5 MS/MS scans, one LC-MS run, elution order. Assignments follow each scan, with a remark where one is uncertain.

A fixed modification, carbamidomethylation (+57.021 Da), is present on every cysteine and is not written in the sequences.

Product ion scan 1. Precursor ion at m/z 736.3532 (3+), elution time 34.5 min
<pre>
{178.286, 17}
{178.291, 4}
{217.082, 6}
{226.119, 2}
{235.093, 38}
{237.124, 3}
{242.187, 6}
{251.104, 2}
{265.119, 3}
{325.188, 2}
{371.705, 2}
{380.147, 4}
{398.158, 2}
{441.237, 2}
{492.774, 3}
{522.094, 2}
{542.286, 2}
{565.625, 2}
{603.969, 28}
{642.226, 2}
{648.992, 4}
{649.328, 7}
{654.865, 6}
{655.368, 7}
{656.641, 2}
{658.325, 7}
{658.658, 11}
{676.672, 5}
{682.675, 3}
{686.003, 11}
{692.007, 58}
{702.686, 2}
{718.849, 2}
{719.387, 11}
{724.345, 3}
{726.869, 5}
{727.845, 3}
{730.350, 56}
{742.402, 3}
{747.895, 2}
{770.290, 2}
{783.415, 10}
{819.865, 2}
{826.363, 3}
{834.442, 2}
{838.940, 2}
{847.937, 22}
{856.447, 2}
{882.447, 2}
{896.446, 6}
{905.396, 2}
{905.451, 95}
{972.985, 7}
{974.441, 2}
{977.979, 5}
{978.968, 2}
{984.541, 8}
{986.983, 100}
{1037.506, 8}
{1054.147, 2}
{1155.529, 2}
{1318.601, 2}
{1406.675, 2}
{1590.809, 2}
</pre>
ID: RFHTLSGGKPQVEGAEDYTD (almost certain)
Matched intensity: 66%
Specificity: one end was not made by the enzyme
Fragment ions:
<pre>
{178.286, 17} unassigned
{178.291, 4} unassigned
{217.082, 6} y2-18
{226.119, 2} int PQ
{235.093, 38} y2
{237.124, 3} int YT-28
{242.187, 6} unassigned
{251.104, 2} unassigned
{265.119, 3} int YT
{325.188, 2} int PQV
{371.705, 2} b6^2
{380.147, 4} y3-18
{398.158, 2} y3
{441.237, 2} b3
{492.774, 3} b9^2
{522.094, 2} unassigned
{542.286, 2} b4
{565.625, 2} unassigned
{603.969, 28} unassigned
{642.226, 2} y5
{648.992, 4} unassigned
{649.328, 7} unassigned
{654.865, 6} b12^2
{655.368, 7} b5
{656.641, 2} unassigned
{658.325, 7} unassigned
{658.658, 11} unassigned
{676.672, 5} unassigned
{682.675, 3} unassigned
{686.003, 11} unassigned
{692.007, 58} unassigned
{702.686, 2} unassigned
{718.849, 2} unassigned
{719.387, 11} b13^2
{724.345, 3} unassigned
{726.869, 5} unassigned
{727.845, 3} unassigned
{730.350, 56} prec-18^3
{742.402, 3} b6
{747.895, 2} b14^2
{770.290, 2} y7
{783.415, 10} b15^2
{819.865, 2} unassigned
{826.363, 3} unassigned
{834.442, 2} unassigned
{838.940, 2} b16-18^2
{847.937, 22} b16^2
{856.447, 2} b8
{882.447, 2} unassigned
{896.446, 6} b17-18^2
{905.396, 2} unassigned
{905.451, 95} b17^2
{972.985, 7} unassigned
{974.441, 2} unassigned
{977.979, 5} b18-18^2
{978.968, 2} unassigned
{984.541, 8} b9
{986.983, 100} b18^2
{1037.506, 8} b19^2
{1054.147, 2} unassigned
{1155.529, 2} unassigned
{1318.601, 2} unassigned
{1406.675, 2} unassigned
{1590.809, 2} unassigned
</pre>

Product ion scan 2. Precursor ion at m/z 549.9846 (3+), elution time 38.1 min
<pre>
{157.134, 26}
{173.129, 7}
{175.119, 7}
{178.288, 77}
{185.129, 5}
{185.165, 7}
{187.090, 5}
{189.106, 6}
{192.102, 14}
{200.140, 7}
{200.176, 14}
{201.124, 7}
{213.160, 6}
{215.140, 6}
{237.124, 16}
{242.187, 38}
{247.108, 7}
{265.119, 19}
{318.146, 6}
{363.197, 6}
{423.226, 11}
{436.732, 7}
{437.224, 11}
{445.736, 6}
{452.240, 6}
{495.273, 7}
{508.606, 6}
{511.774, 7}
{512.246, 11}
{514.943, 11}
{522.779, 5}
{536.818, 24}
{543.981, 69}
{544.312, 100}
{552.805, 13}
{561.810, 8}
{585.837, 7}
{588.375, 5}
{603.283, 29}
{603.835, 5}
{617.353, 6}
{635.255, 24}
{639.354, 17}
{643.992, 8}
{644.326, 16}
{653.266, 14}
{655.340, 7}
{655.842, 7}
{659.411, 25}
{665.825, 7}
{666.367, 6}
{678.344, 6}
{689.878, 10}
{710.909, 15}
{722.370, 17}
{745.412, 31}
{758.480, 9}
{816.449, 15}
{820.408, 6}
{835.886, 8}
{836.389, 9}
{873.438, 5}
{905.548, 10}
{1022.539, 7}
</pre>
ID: QVLHHQFVASALAVK (almost certain)
Matched intensity: 32%
Specificity: one end was not made by the enzyme
Fragment ions:
<pre>
{157.134, 26} unassigned
{173.129, 7} unassigned
{175.119, 7} unassigned
{178.288, 77} unassigned
{185.129, 5} unassigned
{185.165, 7} unassigned
{187.090, 5} unassigned
{189.106, 6} unassigned
{192.102, 14} unassigned
{200.140, 7} a2
{200.176, 14} unassigned
{201.124, 7} unassigned
{213.160, 6} unassigned
{215.140, 6} unassigned
{237.124, 16} unassigned
{242.187, 38} unassigned
{247.108, 7} unassigned
{265.119, 19} unassigned
{318.146, 6} unassigned
{363.197, 6} b6-18^2
{423.226, 11} unassigned
{436.732, 7} b7-18^2
{437.224, 11} b7-17^2
{445.736, 6} b7^2
{452.240, 6} unassigned
{495.273, 7} b8^2
{508.606, 6} unassigned
{511.774, 7} unassigned
{512.246, 11} unassigned
{514.943, 11} unassigned
{522.779, 5} unassigned
{536.818, 24} unassigned
{543.981, 69} prec-18^3
{544.312, 100} prec-17^3
{552.805, 13} unassigned
{561.810, 8} unassigned
{585.837, 7} y11^2
{588.375, 5} y6
{603.283, 29} unassigned
{603.835, 5} unassigned
{617.353, 6} unassigned
{635.255, 24} unassigned
{639.354, 17} unassigned
{643.992, 8} unassigned
{644.326, 16} unassigned
{653.266, 14} unassigned
{655.340, 7} unassigned
{655.842, 7} unassigned
{659.411, 25} y7
{665.825, 7} unassigned
{666.367, 6} b12^2
{678.344, 6} unassigned
{689.878, 10} unassigned
{710.909, 15} y13^2
{722.370, 17} unassigned
{745.412, 31} unassigned
{758.480, 9} y8
{816.449, 15} unassigned
{820.408, 6} unassigned
{835.886, 8} unassigned
{836.389, 9} unassigned
{873.438, 5} b7-17
{905.548, 10} y9
{1022.539, 7} unassigned
</pre>

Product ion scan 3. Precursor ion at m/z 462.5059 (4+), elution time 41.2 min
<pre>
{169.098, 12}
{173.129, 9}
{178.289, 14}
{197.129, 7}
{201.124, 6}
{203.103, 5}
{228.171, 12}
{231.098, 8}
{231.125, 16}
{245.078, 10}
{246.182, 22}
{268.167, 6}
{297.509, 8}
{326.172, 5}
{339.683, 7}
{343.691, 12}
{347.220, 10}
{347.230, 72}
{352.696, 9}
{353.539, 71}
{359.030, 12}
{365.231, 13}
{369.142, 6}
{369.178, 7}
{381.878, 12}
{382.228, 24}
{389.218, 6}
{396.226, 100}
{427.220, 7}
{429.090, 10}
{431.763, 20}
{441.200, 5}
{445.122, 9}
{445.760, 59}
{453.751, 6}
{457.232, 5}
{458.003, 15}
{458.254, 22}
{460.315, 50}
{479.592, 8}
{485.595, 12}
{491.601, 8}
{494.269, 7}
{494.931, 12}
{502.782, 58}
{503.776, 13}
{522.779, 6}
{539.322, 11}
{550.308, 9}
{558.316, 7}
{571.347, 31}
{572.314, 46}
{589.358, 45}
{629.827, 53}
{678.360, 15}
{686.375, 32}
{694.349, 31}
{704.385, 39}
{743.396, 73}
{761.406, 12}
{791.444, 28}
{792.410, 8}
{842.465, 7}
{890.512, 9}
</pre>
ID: VKHPSEIVN[Ammonia-loss]VGDEITVK (more likely than not)
Fragment ions:
<pre>
{169.098, 12} unassigned
{173.129, 9} int TV-28
{178.289, 14} unassigned
{197.129, 7} unassigned
{201.124, 6} int TV
{203.103, 5} unassigned
{228.171, 12} b2
{231.098, 8} unassigned
{231.125, 16} unassigned
{245.078, 10} int DE
{246.182, 22} y2
{268.167, 6} unassigned
{297.509, 8} b8^3
{326.172, 5} unassigned
{339.683, 7} b6^2
{343.691, 12} y6-18^2
{347.220, 10} b3-18
{347.230, 72} y3
{352.696, 9} y6^2
{353.539, 71} unassigned
{359.030, 12} unassigned
{365.231, 13} b3
{369.142, 6} int N[Ammonia-loss]VGD
{369.178, 7} unassigned
{381.878, 12} b11^3
{382.228, 24} unassigned
{389.218, 6} unassigned
{396.226, 100} b7^2
{427.220, 7} int PSEI
{429.090, 10} unassigned
{431.763, 20} unassigned
{441.200, 5} unassigned
{445.122, 9} unassigned
{445.760, 59} b8^2
{453.751, 6} unassigned
{457.232, 5} unassigned
{458.003, 15} prec-18^4
{458.254, 22} prec-18^4 isotope
{460.315, 50} y4
{479.592, 8} unassigned
{485.595, 12} unassigned
{491.601, 8} unassigned
{494.269, 7} b9^2
{494.931, 12} unassigned
{502.782, 58} unassigned
{503.776, 13} unassigned
{522.779, 6} unassigned
{539.322, 11} unassigned
{550.308, 9} unassigned
{558.316, 7} unassigned
{571.347, 31} y5-18
{572.314, 46} b11^2
{589.358, 45} y5
{629.827, 53} b12^2
{678.360, 15} b6
{686.375, 32} y6-18
{694.349, 31} b13^2
{704.385, 39} y6
{743.396, 73} y7-18
{761.406, 12} y7
{791.444, 28} b7
{792.410, 8} b15-18^2
{842.465, 7} y8-18
{890.512, 9} b8
</pre>

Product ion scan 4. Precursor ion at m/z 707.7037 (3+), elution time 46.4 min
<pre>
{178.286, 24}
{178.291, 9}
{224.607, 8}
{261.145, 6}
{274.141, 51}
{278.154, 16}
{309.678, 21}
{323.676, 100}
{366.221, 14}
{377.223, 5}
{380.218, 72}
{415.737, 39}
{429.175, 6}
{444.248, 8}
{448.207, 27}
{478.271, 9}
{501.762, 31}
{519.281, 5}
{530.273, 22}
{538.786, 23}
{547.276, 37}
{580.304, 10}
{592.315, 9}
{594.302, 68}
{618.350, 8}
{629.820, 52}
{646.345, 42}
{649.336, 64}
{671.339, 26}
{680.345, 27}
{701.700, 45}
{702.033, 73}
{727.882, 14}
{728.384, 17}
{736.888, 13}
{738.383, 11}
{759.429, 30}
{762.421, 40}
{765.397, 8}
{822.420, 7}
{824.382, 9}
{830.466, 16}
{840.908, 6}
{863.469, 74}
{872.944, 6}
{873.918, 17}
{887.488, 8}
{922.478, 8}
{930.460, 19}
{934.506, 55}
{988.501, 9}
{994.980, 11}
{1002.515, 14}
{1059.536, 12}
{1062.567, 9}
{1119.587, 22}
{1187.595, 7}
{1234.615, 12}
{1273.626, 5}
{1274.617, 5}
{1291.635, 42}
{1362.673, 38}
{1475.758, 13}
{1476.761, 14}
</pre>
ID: RN[Ammonia-loss]GHVVIAGDGQATLGNTVMK (more likely than not)
Fragment ions:
<pre>
{178.286, 24} unassigned
{178.291, 9} unassigned
{224.607, 8} b4^2
{261.145, 6} unassigned
{274.141, 51} b5^2
{278.154, 16} y2
{309.678, 21} unassigned
{323.676, 100} b6^2
{366.221, 14} unassigned
{377.223, 5} y3
{380.218, 72} b7^2
{415.737, 39} b8^2
{429.175, 6} unassigned
{444.248, 8} b9^2
{448.207, 27} b4
{478.271, 9} y4
{501.762, 31} b10^2
{519.281, 5} a5
{530.273, 22} b11^2
{538.786, 23} unassigned
{547.276, 37} b5
{580.304, 10} unassigned
{592.315, 9} y5
{594.302, 68} b12^2
{618.350, 8} a6
{629.820, 52} b13^2
{646.345, 42} b6
{649.336, 64} y6
{671.339, 26} b14-18^2
{680.345, 27} b14^2
{701.700, 45} prec-18^3
{702.033, 73} prec-17^3
{727.882, 14} b15-18^2
{728.384, 17} b15-18^2 isotope
{736.888, 13} b15^2
{738.383, 11} y15^2
{759.429, 30} b7
{762.421, 40} y7
{765.397, 8} b16^2
{822.420, 7} b17^2
{824.382, 9} unassigned
{830.466, 16} b8
{840.908, 6} unassigned
{863.469, 74} y8
{872.944, 6} b18^2
{873.918, 17} unassigned
{887.488, 8} b9
{922.478, 8} b19^2
{930.460, 19} unassigned
{934.506, 55} y9
{988.501, 9} unassigned
{994.980, 11} unassigned
{1002.515, 14} b10
{1059.536, 12} b11
{1062.567, 9} y10
{1119.587, 22} y11
{1187.595, 7} b12
{1234.615, 12} y12
{1273.626, 5} y13-18
{1274.617, 5} y13-17
{1291.635, 42} y13
{1362.673, 38} y14
{1475.758, 13} y15
{1476.761, 14} y15 isotope
</pre>

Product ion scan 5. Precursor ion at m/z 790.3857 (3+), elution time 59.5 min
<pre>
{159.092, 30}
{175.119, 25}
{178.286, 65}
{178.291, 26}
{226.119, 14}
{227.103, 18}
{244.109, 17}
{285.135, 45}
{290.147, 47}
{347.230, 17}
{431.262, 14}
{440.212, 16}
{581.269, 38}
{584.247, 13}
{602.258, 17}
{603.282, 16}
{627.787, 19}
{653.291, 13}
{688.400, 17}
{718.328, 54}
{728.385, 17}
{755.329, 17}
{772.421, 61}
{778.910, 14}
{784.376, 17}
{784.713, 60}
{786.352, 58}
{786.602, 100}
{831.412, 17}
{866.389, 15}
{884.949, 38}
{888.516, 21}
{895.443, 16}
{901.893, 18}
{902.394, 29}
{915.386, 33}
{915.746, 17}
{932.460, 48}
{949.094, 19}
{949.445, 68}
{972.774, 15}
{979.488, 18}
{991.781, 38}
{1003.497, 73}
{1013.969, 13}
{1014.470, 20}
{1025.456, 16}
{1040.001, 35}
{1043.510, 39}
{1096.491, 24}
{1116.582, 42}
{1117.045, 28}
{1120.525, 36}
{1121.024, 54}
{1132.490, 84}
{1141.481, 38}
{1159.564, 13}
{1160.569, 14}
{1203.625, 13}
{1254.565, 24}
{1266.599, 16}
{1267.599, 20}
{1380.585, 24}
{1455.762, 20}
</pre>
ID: KNVEPYEELGLAEDKFTDDR as its M+1 isotope (almost certain)
Matched intensity: 26%
Fragment ions:
<pre>
{159.092, 30} unassigned
{175.119, 25} y1
{178.286, 65} unassigned
{178.291, 26} unassigned
{226.119, 14} b2-17
{227.103, 18} unassigned
{244.109, 17} unassigned
{285.135, 45} unassigned
{290.147, 47} y2
{347.230, 17} unassigned
{431.262, 14} unassigned
{440.212, 16} unassigned
{581.269, 38} unassigned
{584.247, 13} unassigned
{602.258, 17} unassigned
{603.282, 16} unassigned
{627.787, 19} unassigned
{653.291, 13} y5
{688.400, 17} unassigned
{718.328, 54} unassigned
{728.385, 17} unassigned
{755.329, 17} unassigned
{772.421, 61} unassigned
{778.910, 14} unassigned
{784.376, 17} prec-17^3
{784.713, 60} prec-17^3 isotope
{786.352, 58} unassigned
{786.602, 100} unassigned
{831.412, 17} unassigned
{866.389, 15} unassigned
{884.949, 38} unassigned
{888.516, 21} unassigned
{895.443, 16} unassigned
{901.893, 18} unassigned
{902.394, 29} unassigned
{915.386, 33} unassigned
{915.746, 17} unassigned
{932.460, 48} unassigned
{949.094, 19} unassigned
{949.445, 68} y16^2
{972.774, 15} unassigned
{979.488, 18} unassigned
{991.781, 38} unassigned
{1003.497, 73} unassigned
{1013.969, 13} y17^2
{1014.470, 20} y17^2 isotope
{1025.456, 16} y8
{1040.001, 35} b18^2
{1043.510, 39} unassigned
{1096.491, 24} y9
{1116.582, 42} unassigned
{1117.045, 28} unassigned
{1120.525, 36} y19^2
{1121.024, 54} y19^2 isotope
{1132.490, 84} unassigned
{1141.481, 38} unassigned
{1159.564, 13} b10
{1160.569, 14} b10 isotope
{1203.625, 13} unassigned
{1254.565, 24} unassigned
{1266.599, 16} y11
{1267.599, 20} y11 isotope
{1380.585, 24} unassigned
{1455.762, 20} unassigned
</pre>

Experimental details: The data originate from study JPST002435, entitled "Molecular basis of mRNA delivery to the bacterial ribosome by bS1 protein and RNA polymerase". This sample is of Escherichia coli origin. The proteins underwent trypsin digestion. The spectra come from Orbitrap Fusion Lumos, and fragmentation was by HCD.